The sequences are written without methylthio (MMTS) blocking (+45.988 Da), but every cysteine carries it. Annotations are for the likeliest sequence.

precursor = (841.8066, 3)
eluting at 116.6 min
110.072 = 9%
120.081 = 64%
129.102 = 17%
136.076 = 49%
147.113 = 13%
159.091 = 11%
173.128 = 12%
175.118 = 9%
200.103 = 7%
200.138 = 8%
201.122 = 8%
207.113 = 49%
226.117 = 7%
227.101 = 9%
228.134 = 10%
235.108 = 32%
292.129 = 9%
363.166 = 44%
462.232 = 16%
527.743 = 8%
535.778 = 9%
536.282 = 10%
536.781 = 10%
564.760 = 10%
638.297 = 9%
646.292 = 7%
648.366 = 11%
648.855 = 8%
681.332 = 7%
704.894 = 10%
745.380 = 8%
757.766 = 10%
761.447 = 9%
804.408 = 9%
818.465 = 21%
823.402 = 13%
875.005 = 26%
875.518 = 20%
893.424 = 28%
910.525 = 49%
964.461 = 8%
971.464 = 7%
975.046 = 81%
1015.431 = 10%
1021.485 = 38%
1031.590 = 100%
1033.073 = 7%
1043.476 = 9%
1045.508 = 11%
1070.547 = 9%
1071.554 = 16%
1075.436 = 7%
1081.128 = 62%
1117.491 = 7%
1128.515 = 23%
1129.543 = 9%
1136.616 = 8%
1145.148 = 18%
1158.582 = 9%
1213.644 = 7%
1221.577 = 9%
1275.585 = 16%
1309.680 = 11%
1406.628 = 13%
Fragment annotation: {"136.076": "immonium Y", "175.118": "y1", "200.138": "internal QV-CO", "207.113": "a2", "227.101": "internal EP", "228.134": "internal QV", "235.108": "b2", "292.129": "internal YQ", "363.166": "b3", "462.232": "b4", "648.366": "y11++", "704.894": "y12++", "761.447": "y13++", "818.465": "y14++", "875.005": "y15++", "910.525": "y16++", "975.046": "y17++", "1031.590": "y18++", "1081.128": "y19++", "1145.148": "y20++"}
Assignment: AYQVLEALNILVSRPNLEEPVR
Certainty: 0.99
Formula: C113H187N31O34
Intensity explained: 53%
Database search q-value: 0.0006
From protein: Ubiquitin/ISG15-conjugating enzyme E2 L6 (Ube2l6, Q4V8J2)
Organism: Rattus norvegicus
Precursor neutral mass: 2522.398 Da
Stretches of unproven order: A1-Y2, V12-V21

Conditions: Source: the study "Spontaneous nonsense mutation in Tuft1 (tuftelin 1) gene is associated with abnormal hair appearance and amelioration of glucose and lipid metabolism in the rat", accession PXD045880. Species sampled: Rattus norvegicus. The sample: strain: BXH6 recombinant inbred; material: liver; genotype: wild type. The sample was digested using trypsin. Instrument: Orbitrap Exploris 480 (fragmentation by HCD).